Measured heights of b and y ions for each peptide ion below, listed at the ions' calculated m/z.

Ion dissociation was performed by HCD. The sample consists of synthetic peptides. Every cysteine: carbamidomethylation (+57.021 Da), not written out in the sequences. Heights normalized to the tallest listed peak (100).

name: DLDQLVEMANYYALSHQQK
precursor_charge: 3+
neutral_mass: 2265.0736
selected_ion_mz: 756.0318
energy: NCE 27
Mz: [147.113,229.118,344.145,472.204,585.288,627.321,661.828,727.348,791.870,811.442,841.404,897.946,974.505,1019.489,1137.569,1251.612,1322.649,1582.732]
i: [2,28,10,18,16,12,4,17,62,11,100,53,10,33,4,3,7,3]
ion: ["y1","b2","b3","b4","b5","y5","y11^2","y12^2","y13^2","y7","y14^2","y15^2","y8","y17^2","y9","y10","y11","y13"]

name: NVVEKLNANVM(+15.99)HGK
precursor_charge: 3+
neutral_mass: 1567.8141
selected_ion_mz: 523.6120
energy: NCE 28
Mz: [147.113,204.134,294.152,341.193,351.174,386.692,399.229,434.748,442.230,443.714,488.229,500.256,541.304,570.325,587.297,628.824,678.359,701.340,772.377,797.452,868.489,886.420,999.504]
i: [8,45,8,53,15,29,9,5,4,30,73,49,7,16,59,36,45,85,66,8,6,100,87]
ion: ["y1","y2","y5^2","y3","y6^2","y7^2","b7^2","b8^2","b4","y8^2","y4","y9^2","b10^2","b5","y5","y11^2","y12^2","y6","y7","b7","b8","y8","y9"]

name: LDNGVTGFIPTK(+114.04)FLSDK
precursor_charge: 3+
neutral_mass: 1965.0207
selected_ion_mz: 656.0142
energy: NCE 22
Mz: [147.113,229.118,262.140,343.161,349.172,400.183,426.235,462.256,499.251,525.285,581.827,600.299,609.324,655.361,657.320,683.872,734.396,783.930,804.389,812.441,851.462,869.462,917.473,926.976,952.510,1049.563,1162.647,1366.737,1467.784]
i: [2,30,1,7,5,4,1,3,10,100,10,2,5,19,4,13,56,12,25,27,2,72,12,34,3,53,3,2,2]
ion: ["y1","b2","y2","b3","y3","b4","y6^2","y4","b5","y8^2","y9^2","b6","y5","y10^2","b7","y11^2","y12^2","y13^2","b8","y14^2","y6","y15^2","b9","y16^2","y7","y8","y9","y11","y12"]

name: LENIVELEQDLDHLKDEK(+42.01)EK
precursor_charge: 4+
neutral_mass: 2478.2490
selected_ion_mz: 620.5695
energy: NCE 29
Mz: [147.113,243.134,357.177,470.261,569.329,698.372,770.386,811.456,834.907,891.449,955.971,1005.505]
i: [27,45,57,47,30,52,100,13,81,62,54,77]
ion: ["y1","b2","b3","b4","b5","b6","y12^2","b7","y13^2","y14^2","y15^2","y16^2"]

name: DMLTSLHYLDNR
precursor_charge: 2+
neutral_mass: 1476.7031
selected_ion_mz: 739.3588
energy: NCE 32
Mz: [175.119,247.075,289.162,360.159,404.189,409.201,461.206,465.743,509.259,517.273,548.238,559.783,616.325,680.336,681.845,798.381,817.395,930.479,961.445,1017.511,1074.529,1118.559,1189.556,1231.643]
i: [9,34,100,9,16,11,6,3,6,10,3,10,5,22,4,11,29,10,5,18,7,17,9,3]
ion: ["y1","b2","y2","b3","y3","y6^2","b4","y7^2","y8^2","y4","b5","y9^2","y10^2","y5","y11^2","b7","y6","y7","b8","y8","b9","y9","b10","y10"]

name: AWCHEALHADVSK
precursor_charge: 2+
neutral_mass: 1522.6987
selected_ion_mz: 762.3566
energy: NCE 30
Mz: [234.145,258.124,333.213,418.154,519.277,553.783,596.254,633.798,645.788,840.457,868.377,969.500,1106.559,1191.500,1266.590]
i: [29,18,17,18,23,18,100,74,22,16,23,49,51,17,23]
ion: ["y2","b2","y3","b3","y5","y10^2","b10^2","y11^2","b11^2","y8","b7","y9","y10","b10","y11"]

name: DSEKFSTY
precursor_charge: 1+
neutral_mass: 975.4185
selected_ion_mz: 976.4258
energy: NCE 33
Mz: [203.066,283.129,332.109,460.204,607.272,645.324,694.304,795.352]
i: [12,5,14,23,100,25,38,9]
ion: ["b2","y2","b3","b4","b5","y5","b6","b7"]